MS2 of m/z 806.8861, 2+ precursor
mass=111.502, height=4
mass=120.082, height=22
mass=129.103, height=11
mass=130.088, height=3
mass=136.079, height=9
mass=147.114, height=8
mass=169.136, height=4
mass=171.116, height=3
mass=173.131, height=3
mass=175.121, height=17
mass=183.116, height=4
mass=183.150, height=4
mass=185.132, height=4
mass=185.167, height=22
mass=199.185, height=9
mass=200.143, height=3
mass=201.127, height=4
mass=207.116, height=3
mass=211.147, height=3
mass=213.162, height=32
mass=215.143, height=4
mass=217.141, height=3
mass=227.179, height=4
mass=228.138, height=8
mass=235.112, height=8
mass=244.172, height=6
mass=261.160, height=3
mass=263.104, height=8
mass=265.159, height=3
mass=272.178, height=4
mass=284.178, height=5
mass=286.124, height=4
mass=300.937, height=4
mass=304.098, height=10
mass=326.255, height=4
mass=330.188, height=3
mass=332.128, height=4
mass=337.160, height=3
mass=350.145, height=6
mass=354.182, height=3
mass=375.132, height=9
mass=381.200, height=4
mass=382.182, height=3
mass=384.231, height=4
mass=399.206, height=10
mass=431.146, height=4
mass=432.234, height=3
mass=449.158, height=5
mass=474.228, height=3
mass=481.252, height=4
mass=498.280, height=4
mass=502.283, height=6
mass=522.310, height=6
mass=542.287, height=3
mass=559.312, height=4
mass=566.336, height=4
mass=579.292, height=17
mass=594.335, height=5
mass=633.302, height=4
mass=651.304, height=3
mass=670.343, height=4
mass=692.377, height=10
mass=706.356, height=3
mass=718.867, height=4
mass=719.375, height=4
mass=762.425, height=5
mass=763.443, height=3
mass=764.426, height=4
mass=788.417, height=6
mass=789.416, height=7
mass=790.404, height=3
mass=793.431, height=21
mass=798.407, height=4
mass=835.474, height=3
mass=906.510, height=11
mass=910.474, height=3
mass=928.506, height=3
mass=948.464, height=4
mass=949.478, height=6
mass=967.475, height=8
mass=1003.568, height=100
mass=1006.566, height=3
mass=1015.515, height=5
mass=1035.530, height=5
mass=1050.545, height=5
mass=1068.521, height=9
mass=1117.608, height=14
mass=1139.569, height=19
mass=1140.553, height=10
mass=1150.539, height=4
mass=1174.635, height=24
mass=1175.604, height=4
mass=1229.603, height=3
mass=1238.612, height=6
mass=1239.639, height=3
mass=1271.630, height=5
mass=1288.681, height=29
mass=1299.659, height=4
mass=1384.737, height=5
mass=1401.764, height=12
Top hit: DGMAVATGSWDSFLR [85%]; alternatively something unlisted [15%]
PTMs: none
Formula: C70H105N19O23S
Precursor error: +13.9 ppm
Matched intensity: 15%
From protein: Guanine nucleotide-binding protein subunit beta-4 (GNB4, Q9HAV0)
Peak assignments:
120.082: F immonium
175.121: y1
304.098: b3
375.132: b4
522.310: y4
949.478: y8-H2O
967.475: y8
1068.521: y9
1139.569: y10
1238.612: y11

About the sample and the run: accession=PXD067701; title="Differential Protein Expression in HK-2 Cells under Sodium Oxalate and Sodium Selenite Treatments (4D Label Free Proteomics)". The biological material was derived from Homo sapiens. Experimental condition: strain: HK-2; material: cells; treatment: sodium oxalate. Protease for the digest: trypsin. Which instrument and fragmentation? Q Exactive and HCD.